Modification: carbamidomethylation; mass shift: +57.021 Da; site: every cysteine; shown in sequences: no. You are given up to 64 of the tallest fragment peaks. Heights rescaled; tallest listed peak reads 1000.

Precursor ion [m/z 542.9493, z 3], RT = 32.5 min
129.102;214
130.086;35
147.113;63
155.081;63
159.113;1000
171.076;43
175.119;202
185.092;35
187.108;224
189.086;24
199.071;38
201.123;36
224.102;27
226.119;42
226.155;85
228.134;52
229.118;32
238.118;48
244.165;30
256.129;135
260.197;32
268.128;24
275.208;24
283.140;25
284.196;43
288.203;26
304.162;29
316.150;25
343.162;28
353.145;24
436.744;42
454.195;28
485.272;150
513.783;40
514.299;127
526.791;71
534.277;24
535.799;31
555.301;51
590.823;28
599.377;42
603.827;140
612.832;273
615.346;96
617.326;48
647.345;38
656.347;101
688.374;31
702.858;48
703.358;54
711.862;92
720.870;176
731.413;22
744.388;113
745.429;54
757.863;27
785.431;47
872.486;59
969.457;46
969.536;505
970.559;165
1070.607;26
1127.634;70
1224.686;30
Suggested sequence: SVESPGTPKETPIER (very high)
Mass error: +0.0 ppm
Share of listed intensity explained: 72%
Backbone bonds with an ion: 11 of 14
Taxon: Homo sapiens
Neutral mass: 1625.826 Da
Assigned peaks:
PG internal	155.081
a(2)+	159.113
y(1)+	175.119
SP internal	185.092
b(2)+	187.108
VE-CO internal	201.123
PK internal	226.155
VE internal	229.118
PGT-H2O internal	238.118
PGT internal	256.129
y(2)+	304.162
b(3)+	316.150
SPGT internal	343.162
y(7)++	436.744
y(8)++	485.272
y(4)+	514.299
y(9)-H2O++	526.791
y(9)++	535.799
y(10)-H2O++	555.301
y(11)-H2O++	603.827
y(11)++	612.832
y(5)+	615.346
y(12)-H2O++	647.345
y(12)++	656.347
y(13)-H2O++	711.862
y(13)++	720.870
y(6)+	744.388
y(7)+	872.486
y(8)+	969.536

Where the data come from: Source species: Homo sapiens. Fragmentation by HCD.